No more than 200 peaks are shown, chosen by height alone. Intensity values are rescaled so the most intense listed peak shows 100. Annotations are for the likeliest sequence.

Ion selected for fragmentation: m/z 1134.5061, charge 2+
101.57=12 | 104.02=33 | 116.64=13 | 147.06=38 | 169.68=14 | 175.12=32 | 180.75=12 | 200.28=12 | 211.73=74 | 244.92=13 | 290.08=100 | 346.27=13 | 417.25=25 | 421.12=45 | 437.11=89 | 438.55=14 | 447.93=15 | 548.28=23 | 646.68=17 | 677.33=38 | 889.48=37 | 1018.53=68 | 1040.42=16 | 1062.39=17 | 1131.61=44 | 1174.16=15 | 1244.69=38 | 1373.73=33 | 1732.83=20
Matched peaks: [(175.12, "y1"), (417.25, "y3"), (548.28, "y4"), (677.33, "y5"), (889.48, "y7"), (1018.53, "y8"), (1131.61, "y9"), (1244.69, "y10"), (1373.73, "y11"), (1732.83, "y14"), (290.08, "b2"), (437.11, "b3"), (147.06, "a1")]
Proposed sequence: C[+71.0371]DM[+15.9949]VDDEELLELVEME[+14.0157]VR (tentative, 40%)

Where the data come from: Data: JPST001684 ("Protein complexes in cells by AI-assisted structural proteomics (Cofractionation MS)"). Sample: Bacillus subtilis subsp. subtilis str. 168. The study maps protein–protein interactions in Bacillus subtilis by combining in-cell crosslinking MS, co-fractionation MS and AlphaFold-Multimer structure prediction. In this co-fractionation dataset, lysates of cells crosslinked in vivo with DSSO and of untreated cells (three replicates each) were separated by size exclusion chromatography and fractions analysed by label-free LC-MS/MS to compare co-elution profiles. Conditions of this sample: strain: 168. The proteins underwent trypsin digestion. Which instrument? Q Exactive.